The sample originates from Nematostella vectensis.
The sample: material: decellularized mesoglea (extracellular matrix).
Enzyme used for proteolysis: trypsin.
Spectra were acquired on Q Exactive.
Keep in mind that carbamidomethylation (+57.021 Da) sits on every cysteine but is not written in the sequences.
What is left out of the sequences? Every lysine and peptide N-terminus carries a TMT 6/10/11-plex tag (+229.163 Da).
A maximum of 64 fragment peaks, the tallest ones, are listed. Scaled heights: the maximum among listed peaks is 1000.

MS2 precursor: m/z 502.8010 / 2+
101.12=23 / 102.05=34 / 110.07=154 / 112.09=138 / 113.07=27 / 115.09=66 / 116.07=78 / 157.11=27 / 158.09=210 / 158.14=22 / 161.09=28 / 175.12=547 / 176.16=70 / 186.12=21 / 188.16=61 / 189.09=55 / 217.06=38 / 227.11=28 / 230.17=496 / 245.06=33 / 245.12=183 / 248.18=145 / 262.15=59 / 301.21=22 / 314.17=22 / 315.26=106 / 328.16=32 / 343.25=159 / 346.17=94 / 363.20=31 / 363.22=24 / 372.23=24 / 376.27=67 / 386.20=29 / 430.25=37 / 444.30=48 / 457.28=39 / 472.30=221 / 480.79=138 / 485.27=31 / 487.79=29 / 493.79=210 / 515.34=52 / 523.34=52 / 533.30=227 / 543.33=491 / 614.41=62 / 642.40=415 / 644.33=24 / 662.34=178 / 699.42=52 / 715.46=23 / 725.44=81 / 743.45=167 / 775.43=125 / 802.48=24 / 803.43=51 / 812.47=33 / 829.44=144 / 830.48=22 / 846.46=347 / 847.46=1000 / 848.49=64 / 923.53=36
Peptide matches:
  LEAVTSR (0.99)
PTMs: only the fixed ones
Error: +0.9 ppm
Explained intensity: 59%
Backbone bonds with an ion: 6 of 6
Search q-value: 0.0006
Protein: Adenylyl cyclase-associated protein (NEMVEDRAFT_v1g161560, A7RQH5)
Measured neutral mass: 1003.587 Da
Ion assignments:
101.12=23 n/a / 102.05=34 Imm-E / 110.07=154 n/a / 112.09=138 Imm-R-NH3 / 113.07=27 n/a / 115.09=66 n/a / 116.07=78 n/a / 157.11=27 y1-H2O / 158.09=210 y1-NH3 / 158.14=22 n/a / 161.09=28 internal TS-CO / 175.12=547 y1 / 176.16=70 n/a / 186.12=21 n/a / 188.16=61 n/a / 189.09=55 internal TS / 217.06=38 n/a / 227.11=28 n/a / 230.17=496 cleaved tag / 245.06=33 n/a / 245.12=183 y2-NH3 / 248.18=145 n/a / 262.15=59 y2 / 301.21=22 n/a / 314.17=22 n/a / 315.26=106 a1 / 328.16=32 n/a / 343.25=159 b1 / 346.17=94 y3-NH3 / 363.20=31 y3 / 363.22=24 n/a / 372.23=24 n/a / 376.27=67 n/a / 386.20=29 n/a / 430.25=37 n/a / 444.30=48 a2 / 457.28=39 n/a / 472.30=221 b2 / 480.79=138 n/a / 485.27=31 n/a / 487.79=29 n/a / 493.79=210 parent-H2O++ / 515.34=52 a3 / 523.34=52 n/a / 533.30=227 y5 / 543.33=491 b3 / 614.41=62 a4 / 642.40=415 b4 / 644.33=24 y6-H2O / 662.34=178 y6 / 699.42=52 n/a / 715.46=23 a5 / 725.44=81 b5-H2O / 743.45=167 b5 / 775.43=125 n/a / 802.48=24 a6 / 803.43=51 n/a / 812.47=33 b6-H2O / 829.44=144 n/a / 830.48=22 b6 / 846.46=347 n/a / 847.46=1000 n/a / 848.49=64 n/a / 923.53=36 n/a